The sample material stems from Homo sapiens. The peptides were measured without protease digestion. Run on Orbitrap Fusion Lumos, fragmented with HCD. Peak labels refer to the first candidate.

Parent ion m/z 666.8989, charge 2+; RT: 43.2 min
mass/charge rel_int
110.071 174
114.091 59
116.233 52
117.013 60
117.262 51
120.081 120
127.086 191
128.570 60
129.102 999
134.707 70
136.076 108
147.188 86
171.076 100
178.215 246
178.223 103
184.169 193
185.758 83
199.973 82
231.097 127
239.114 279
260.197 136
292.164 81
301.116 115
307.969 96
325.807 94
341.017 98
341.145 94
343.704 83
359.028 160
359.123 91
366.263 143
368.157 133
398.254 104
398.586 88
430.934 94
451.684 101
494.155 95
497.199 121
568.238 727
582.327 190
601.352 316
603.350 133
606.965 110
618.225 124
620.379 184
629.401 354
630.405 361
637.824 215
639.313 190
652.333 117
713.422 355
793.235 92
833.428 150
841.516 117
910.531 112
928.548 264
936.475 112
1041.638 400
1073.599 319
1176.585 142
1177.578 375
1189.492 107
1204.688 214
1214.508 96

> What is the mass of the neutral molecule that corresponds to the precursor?
By the relation M = (m/z − 1.00728) × 2, M is 1331.783 Da.

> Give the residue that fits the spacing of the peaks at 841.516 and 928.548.
The gap amounts to 87.032; the matching residue is serine (S) at residue mass 87.032.

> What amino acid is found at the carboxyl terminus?
L/I (leucine or isoleucine).

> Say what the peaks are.
y1-H2O 114.091; Y immonium 136.076; y2 260.197; b2 292.164; internal PEN 341.145; internal PENLK 582.327; b10++ 601.352; b5-NH3 603.350; b5 620.379; y6 713.422; y7 841.516; y8-H2O 910.531; y8 928.548; y9 1041.638; b9 1073.599; y10 1204.688

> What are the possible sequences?
KYISKPENLKL, 0.99